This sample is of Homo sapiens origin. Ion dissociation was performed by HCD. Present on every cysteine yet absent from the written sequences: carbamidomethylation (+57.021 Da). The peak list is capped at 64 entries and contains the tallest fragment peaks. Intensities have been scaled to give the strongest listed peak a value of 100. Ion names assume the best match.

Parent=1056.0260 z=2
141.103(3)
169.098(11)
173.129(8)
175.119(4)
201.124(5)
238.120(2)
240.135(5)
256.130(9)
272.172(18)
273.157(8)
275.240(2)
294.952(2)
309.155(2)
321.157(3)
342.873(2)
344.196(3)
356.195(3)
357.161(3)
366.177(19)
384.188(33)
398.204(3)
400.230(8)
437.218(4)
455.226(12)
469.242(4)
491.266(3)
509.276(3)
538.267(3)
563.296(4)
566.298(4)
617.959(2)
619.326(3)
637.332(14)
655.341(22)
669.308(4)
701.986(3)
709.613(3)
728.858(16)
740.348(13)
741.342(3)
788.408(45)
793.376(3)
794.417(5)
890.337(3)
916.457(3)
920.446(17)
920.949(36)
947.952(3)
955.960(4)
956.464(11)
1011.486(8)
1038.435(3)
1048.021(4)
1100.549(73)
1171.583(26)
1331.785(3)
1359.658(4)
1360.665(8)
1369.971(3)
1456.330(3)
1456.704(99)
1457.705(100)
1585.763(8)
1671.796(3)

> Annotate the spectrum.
[(175.119, "y1 +R"), (272.172, "y2 +P"), (400.230, "y3 +Q"), (563.296, "y4 +Y"), (788.408, "y7 +PGA"), (916.457, "y8 +Q"), (1100.549, "y10 +PS"), (1171.583, "y11 +A"), (1359.658, "y13 +GM"), (1456.704, "y14 +P"), (728.858, "y14^2+"), (1671.796, "y16 +SQ"), (920.446, "y18^2+ +PA"), (955.960, "y19^2+ +A"), (201.124, "b2 +TV"), (655.341, "b7"), (1011.486, "b11"), (509.276, "b6-H2O"), (637.332, "b7-H2O"), (173.129, "a2"), (141.103, "internal-AP-CO"), (169.098, "internal-AP"), (238.120, "internal-PAS-H2O"), (240.135, "internal-APA"), (256.130, "internal-PAS"), (357.161, "internal-PGMA"), (384.188, "internal-PASQ"), (920.949, "y18^2+ M+1"), (1457.705, "y14 M+1")]

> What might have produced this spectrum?
1. TVAPASQPGMAPSQPGAYQPR, 99%

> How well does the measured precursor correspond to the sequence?
The expected m/z is 1056.0206, making the error +5.1 ppm.

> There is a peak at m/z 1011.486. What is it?
The ion observed at m/z 1011.486 is b11. It represents the first 11 residues (TVAPASQPGMA), charge 1+.

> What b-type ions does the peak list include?
b2, b7 and b11.

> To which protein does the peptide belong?
Protein TFG (TFG, Q92734), residues 340 to 360.